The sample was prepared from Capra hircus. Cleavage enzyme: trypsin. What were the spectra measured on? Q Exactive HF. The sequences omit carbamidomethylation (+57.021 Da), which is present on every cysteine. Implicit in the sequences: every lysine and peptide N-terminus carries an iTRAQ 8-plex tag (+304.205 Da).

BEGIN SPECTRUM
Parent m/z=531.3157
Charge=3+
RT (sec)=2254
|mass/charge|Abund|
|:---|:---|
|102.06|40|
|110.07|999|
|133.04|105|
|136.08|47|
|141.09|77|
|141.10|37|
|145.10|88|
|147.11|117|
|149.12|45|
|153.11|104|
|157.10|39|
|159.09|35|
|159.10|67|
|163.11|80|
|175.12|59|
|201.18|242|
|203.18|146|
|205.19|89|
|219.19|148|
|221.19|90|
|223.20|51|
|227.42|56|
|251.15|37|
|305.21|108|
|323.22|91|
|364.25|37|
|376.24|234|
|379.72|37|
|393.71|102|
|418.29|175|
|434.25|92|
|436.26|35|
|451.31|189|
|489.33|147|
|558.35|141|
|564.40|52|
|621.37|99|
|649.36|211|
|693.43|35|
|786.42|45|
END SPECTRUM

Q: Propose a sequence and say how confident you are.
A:
#1 ALCHLELK (0.99)

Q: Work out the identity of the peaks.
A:
m/z 102.06: imm. E
m/z 110.07: imm. H
m/z 133.04: imm. C(cam)
m/z 251.15: internal HL
m/z 305.21: tag ion
m/z 376.24: b1
m/z 393.71: b4^2
m/z 451.31: y1
m/z 489.33: b2
m/z 564.40: y2
m/z 621.37: a3
m/z 649.36: b3
m/z 693.43: y3
m/z 786.42: b4

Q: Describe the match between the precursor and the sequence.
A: Expected m/z 531.3198; deviation -7.8 ppm.

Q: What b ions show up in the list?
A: b1, b2, b3 and b4.